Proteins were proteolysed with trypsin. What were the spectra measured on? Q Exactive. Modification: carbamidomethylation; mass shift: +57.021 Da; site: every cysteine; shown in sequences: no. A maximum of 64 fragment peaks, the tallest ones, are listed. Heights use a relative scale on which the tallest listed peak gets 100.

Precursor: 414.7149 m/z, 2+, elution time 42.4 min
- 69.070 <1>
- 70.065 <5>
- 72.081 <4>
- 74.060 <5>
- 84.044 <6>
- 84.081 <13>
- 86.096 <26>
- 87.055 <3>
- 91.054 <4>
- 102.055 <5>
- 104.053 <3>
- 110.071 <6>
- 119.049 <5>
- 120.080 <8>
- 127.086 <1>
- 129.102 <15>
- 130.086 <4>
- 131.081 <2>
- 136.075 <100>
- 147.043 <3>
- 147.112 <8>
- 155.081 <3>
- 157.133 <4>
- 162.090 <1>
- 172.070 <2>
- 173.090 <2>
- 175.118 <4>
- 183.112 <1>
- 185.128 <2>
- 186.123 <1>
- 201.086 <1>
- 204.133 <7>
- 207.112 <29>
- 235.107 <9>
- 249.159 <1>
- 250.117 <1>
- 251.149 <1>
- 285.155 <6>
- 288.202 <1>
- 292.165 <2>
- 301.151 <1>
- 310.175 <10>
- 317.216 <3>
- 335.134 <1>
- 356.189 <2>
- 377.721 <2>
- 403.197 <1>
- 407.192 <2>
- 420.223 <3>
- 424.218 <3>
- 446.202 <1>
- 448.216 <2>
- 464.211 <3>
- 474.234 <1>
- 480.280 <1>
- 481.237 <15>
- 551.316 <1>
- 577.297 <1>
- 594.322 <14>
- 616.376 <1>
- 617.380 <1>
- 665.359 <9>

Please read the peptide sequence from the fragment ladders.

The precursor at m/z 414.7149 with charge 2+ has a neutral mass of 827.415 Da.

Reading the y ions from the C-terminus, with water plus a proton (19.018) as the start:
y1 147.112: +128.094 = K
y2 310.175: +163.063 = Y
y3 424.218: +114.043 = N
y4 481.237: +57.019 = G
y5 594.322: +113.085 = L/I
y6 665.359: +71.037 = A
Interval from the last y ion to the full peptide (MH+): 163.06 = Y

Matched to YAIGNYK, 827.418 Da calc. Caveat: nothing in these steps tells L from I.

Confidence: almost certain
Matched peaks:
136.075: Imm-Y
207.112: a2
86.096: Imm-L/I
481.237: y4
129.102: y1-H2O
594.322: y5
84.081: Imm-K-NH3
310.175: y2
235.107: b2
665.359: y6
147.112: y1
285.155: int IGN
157.133: int AI-CO
130.086: y1-NH3
464.211: y4-NH3
424.218: y3
87.055: Imm-N
172.070: int GN
356.189: int AIGN
292.165: y2-H2O
185.128: int AI
407.192: y3-NH3
448.216: int IGNY
335.134: int GNY
577.297: y5-NH3